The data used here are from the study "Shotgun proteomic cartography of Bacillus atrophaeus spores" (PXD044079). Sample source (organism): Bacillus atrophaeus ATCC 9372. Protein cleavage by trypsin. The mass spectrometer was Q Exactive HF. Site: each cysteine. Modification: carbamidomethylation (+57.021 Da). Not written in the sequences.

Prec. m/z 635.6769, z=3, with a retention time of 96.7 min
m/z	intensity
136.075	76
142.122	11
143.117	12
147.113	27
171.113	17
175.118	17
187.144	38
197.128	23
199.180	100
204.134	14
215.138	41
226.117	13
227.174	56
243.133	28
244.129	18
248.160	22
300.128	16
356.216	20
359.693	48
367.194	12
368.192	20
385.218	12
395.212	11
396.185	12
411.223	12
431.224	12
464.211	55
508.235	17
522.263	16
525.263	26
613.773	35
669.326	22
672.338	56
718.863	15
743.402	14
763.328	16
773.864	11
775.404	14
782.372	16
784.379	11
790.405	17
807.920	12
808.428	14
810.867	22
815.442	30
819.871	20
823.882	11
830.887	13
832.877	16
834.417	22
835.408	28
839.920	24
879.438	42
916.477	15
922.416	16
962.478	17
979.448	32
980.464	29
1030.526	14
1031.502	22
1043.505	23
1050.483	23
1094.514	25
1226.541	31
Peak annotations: y1 +R = 175.118; y4 +EAF = 522.263; y6 +M[Oxidation]L = 782.372; y7 +P = 879.438; y9 +NT = 1094.514; y11++ +DK = 669.326; y12++ +V = 718.863; y13++ +I = 775.404; y14++ +E = 839.920; b2 +IL = 227.174; b3 +E = 356.216; y7-CH4SO = 815.442; y7-H2O++ = 431.224; y8-H2O = 962.478; y9-CH4SO = 1030.526; y13-CH4SO++ = 743.402; y14-CH4SO++ = 807.920; a2 = 199.180; y14-CH4SO++ 13C = 808.428
Peptide call: ILEIVDKNTPM[Oxidation]LEAFR - 0.99
PTMs: oxidation on M11
Formula: C85H141N21O26S
Calculated monoisotopic mass: 1904.0077 Da
Mass error: +0.6 ppm
Explained intensity: 31%
Bond coverage: 9 of 15
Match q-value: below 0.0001
Neutral mass: 1904.009 Da
Stretches of unproven order: D6-K7, N8-T9, M11-L12, E13-F15